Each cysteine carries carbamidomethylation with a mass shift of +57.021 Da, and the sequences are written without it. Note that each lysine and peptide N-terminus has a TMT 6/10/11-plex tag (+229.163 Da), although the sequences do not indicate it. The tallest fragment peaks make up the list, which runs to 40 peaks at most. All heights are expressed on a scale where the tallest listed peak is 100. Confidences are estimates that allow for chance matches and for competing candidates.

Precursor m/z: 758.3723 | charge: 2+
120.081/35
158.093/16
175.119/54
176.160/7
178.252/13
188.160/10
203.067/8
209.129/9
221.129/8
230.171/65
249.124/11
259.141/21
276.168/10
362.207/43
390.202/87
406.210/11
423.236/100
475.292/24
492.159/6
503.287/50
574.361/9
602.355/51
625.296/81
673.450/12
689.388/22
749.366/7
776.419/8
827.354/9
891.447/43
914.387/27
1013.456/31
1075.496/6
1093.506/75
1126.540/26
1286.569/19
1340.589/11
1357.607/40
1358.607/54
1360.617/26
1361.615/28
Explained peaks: {"175.119": "y1", "276.168": "y2", "423.236": "y3", "625.296": "y5", "827.354": "y7", "914.387": "y8", "1013.456": "y9", "1126.540": "y10", "390.202": "b1", "503.287": "b2", "602.355": "b3", "689.388": "b4", "776.419": "b5", "891.447": "b6", "1093.506": "b8", "158.093": "y1-NH3", "259.141": "y2-NH3", "406.210": "y3-NH3", "1075.496": "b8-H2O", "362.207": "a1", "475.292": "a2", "574.361": "a3", "749.366": "p-H2O++", "203.067": "internal SD", "221.129": "internal FT-CO", "249.124": "internal FT", "120.081": "immonium F", "230.171": "tag ion"}
Top candidate: CIVSSDSDFTR (99%)
Modified residues: only the fixed ones
Molecular formula: C60[13C]4H103N16[15N]O23S
Intensity explained: 80%
Source protein: HTH OST-type domain-containing protein (Dhaf_2652, B8FW66)
Organism: Desulfitobacterium hafniense
Neutral mass: 1514.730 Da

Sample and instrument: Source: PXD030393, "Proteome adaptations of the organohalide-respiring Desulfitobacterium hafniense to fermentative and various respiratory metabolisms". The sample was sourced from Desulfitobacterium hafniense DCB-2. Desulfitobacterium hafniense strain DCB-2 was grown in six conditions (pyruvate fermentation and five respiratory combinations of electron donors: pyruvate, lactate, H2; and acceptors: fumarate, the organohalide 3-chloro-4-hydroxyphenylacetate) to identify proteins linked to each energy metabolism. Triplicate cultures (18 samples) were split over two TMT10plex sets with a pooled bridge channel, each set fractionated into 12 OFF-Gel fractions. Conditions of this sample: strain: DCB-2; material: cells; extract: OFF-Gel peptide fraction; fraction: 01. For digestion, trypsin was used. The peptide ions were fragmented by HCD; the mass spectrometer was Orbitrap Fusion Lumos.